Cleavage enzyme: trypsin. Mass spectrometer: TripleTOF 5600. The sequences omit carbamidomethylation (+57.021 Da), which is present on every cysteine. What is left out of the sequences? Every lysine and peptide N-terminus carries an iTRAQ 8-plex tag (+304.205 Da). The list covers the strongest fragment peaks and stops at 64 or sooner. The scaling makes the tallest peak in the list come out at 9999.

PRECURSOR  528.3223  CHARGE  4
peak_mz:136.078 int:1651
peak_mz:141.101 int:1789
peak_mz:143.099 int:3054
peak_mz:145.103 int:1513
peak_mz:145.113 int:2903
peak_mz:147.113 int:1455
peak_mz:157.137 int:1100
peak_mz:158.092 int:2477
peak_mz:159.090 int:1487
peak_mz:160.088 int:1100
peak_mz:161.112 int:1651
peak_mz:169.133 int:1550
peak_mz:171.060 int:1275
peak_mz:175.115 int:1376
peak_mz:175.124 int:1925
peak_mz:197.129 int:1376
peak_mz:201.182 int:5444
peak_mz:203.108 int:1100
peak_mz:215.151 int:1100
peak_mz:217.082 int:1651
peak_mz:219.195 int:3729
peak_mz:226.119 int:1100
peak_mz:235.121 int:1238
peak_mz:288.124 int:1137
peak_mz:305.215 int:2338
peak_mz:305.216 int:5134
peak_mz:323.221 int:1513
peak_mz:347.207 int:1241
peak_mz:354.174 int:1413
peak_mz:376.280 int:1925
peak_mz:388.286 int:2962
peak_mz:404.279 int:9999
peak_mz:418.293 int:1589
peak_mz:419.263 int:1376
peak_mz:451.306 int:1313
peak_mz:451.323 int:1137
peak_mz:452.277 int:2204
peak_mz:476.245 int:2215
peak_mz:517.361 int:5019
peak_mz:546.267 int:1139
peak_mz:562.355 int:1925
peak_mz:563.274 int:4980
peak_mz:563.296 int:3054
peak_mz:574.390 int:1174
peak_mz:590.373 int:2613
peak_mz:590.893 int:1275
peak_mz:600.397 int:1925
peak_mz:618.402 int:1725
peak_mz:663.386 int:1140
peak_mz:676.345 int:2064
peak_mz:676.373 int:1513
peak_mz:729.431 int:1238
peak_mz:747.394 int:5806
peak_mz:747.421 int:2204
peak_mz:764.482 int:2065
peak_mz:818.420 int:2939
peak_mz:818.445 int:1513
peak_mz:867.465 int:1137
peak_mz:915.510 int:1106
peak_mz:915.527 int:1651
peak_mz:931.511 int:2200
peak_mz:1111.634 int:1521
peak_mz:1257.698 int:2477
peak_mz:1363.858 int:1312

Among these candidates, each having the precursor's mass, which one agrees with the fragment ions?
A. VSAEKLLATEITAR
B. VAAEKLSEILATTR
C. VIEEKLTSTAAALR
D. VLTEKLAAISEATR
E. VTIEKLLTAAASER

D, that is, VLTEKLAAISEATR.

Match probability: 99%
Marked peaks:
y1-NH3	158.092
y1	175.115
y3	347.207
a1	376.280
b1	404.279
y4	476.245
b2	517.361
y5	563.274
b5(2+)	590.373
b3-H2O	600.397
b3	618.402
y6	676.373
b4-H2O	729.431
y7	747.394
y8	818.445
y9	931.511
b7	1363.858